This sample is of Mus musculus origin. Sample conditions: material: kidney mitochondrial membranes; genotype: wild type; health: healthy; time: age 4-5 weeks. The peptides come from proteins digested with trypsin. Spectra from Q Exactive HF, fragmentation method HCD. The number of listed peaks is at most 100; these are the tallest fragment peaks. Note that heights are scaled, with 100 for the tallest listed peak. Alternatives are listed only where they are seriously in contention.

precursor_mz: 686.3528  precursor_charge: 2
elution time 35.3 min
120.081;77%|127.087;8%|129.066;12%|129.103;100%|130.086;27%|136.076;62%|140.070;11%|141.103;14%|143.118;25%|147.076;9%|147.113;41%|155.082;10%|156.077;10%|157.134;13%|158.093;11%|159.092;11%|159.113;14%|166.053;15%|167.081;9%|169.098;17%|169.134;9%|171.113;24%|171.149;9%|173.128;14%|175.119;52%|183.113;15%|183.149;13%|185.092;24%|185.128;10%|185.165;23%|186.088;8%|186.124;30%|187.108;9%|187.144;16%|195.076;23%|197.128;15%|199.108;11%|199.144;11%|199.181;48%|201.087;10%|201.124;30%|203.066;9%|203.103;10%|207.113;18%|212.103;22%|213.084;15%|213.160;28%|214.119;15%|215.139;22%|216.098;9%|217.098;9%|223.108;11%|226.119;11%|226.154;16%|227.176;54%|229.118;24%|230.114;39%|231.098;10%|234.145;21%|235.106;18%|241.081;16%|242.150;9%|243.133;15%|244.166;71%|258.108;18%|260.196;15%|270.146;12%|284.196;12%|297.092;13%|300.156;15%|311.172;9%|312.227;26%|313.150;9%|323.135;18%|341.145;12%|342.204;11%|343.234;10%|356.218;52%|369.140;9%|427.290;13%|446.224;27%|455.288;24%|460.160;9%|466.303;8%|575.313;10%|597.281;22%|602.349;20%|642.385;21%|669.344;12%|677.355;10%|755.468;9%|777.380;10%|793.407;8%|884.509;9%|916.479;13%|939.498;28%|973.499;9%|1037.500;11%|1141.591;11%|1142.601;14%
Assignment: ETQEELGLEVPK
Confidence: 90%
Calculated mass: 1370.6929 Da
Protein: Mitochondrial coenzyme A diphosphatase NUDT8 (Nudt8, Q9CR24)
Species: Mus musculus
Observed mass: 1370.691 Da
Residues whose order the peaks leave open: E1-T2, Q3-E4, G7-E9
Peak annotations:
147.11: y1
244.17: y2
343.23: y3
642.39: y6
755.47: y7
884.51: y8
231.10: b2
129.10: y1-H2O
130.09: y1-NH3
226.15: y2-H2O
213.08: b2-H2O
341.15: b3-H2O
203.10: a2
677.36: precursor-H2O++